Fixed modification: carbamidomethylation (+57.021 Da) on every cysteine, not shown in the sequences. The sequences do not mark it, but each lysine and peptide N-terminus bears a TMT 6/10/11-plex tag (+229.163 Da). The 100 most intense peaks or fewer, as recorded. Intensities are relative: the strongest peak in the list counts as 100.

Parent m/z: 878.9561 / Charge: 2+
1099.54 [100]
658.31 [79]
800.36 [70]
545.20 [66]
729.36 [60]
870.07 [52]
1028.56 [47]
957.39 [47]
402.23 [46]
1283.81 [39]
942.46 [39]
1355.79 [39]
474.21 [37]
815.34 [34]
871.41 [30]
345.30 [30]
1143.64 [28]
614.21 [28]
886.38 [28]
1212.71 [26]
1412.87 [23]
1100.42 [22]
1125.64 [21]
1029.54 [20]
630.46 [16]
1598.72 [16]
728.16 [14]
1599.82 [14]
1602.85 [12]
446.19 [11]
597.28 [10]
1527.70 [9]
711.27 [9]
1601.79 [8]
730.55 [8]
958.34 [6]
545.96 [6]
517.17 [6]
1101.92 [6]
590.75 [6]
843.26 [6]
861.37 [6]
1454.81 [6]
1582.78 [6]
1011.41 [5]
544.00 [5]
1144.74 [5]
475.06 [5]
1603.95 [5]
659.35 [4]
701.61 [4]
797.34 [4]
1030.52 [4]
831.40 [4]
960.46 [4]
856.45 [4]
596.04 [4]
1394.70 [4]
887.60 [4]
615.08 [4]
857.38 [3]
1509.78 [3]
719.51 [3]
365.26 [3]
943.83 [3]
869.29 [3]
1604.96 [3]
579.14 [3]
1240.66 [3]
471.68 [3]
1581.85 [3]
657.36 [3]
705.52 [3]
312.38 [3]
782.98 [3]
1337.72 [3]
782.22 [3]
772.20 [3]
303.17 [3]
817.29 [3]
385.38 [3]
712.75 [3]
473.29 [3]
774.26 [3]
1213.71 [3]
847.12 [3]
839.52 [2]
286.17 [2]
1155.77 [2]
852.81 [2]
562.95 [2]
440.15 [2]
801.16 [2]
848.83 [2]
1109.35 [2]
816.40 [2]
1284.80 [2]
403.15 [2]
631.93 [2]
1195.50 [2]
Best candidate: DEAIAAAASNPDVQR
Estimated confidence: near certain, 99%
Elemental formula: C70[13C]4H122N21[15N]O27 | Error: +1.3 ppm | Precursor neutral mass: 1755.898 Da | Order not fixed by the main ion series: none
Matched peaks: 1099.54 (y11), 658.31 (b4), 800.36 (b6), 545.20 (b3), 729.36 (b5), 870.07 (prec-H2O^2), 1028.56 (y10), 957.39 (y9), 402.23 (y3), 1283.81 (y13), 942.46 (b8), 1355.79 (b12), 474.21 (b2), 815.34 (y7), 871.41 (b7), 345.30 (b1), 1143.64 (b10), 614.21 (y5), 886.38 (y8), 1212.71 (y12), 1412.87 (y14), 1100.42 (y11+i), 1125.64 (b10-H2O), 630.46 (a4), 728.16 (y6), 446.19 (a2), 597.28 (y5-NH3), 711.27 (b5-H2O or y6-NH3), 730.55 (b5+i), 958.34 (y9+i), 1454.81 (b13), 1582.78 (b14), 1144.74 (b10+i), 475.06 (b2+i), 659.35 (b4+i), 797.34 (y7-H2O), 1394.70 (y14-H2O), 615.08 (y5+i), 869.29 (y8-NH3), 1240.66 (b11), 1337.72 (b12-H2O), 303.17 (y2), 1213.71 (y12+i), 286.17 (y2-NH3), 801.16 (b6+i), 816.40 (y7+i), 1284.80 (y13+i), 403.15 (y3+i), 1195.50 (y12-NH3)

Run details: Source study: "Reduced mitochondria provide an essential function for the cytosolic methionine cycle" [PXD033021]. The sample is from Paratrimastix pyriformis. The digesting enzyme was trypsin. The spectra come from Orbitrap Fusion, and fragmentation was by CID. Fragment m/z values are accurate only to about 0.5.